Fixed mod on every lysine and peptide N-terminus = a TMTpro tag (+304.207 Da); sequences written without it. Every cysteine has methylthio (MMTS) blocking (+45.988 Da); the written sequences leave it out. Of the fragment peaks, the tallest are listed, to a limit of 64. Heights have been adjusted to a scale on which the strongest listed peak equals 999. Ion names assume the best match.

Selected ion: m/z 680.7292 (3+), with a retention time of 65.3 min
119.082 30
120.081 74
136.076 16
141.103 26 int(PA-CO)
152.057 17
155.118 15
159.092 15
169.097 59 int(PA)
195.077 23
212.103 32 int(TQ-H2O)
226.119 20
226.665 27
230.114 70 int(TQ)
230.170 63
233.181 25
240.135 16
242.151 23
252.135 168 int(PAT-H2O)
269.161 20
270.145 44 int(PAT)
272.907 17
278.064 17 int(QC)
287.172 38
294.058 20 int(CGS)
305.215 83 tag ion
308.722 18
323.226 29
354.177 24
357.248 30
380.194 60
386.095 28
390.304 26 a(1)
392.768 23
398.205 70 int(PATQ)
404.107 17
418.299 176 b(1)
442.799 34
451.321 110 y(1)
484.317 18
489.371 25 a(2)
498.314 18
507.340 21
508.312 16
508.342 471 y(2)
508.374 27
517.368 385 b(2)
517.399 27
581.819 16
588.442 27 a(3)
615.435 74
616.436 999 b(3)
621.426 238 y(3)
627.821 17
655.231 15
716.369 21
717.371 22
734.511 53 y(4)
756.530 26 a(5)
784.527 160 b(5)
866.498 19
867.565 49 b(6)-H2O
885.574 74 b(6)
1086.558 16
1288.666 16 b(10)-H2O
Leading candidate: LVVPATQCGSLIGK (prob. 0.99)
Modifications: only the fixed ones
Molecular formula: C78[13C]14H160N18[15N]4O24S2
Explained intensity: 77%
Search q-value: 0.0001
From protein: Poly(rC)-binding protein 1 (PCBP1, Q15365)
Residues: 102-115
Protein's organism: Homo sapiens
Observed mass: 2039.166 Da
Order not shown by the fragments: P4-A5, Q7-S10

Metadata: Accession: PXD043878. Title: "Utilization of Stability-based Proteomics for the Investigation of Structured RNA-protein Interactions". Sample from Homo sapiens. Sample conditions: strain: LNCaP; material: nuclear lysate. Cleaved with trypsin. Spectra were acquired by HCD fragmentation; the instrument was Orbitrap Exploris 480.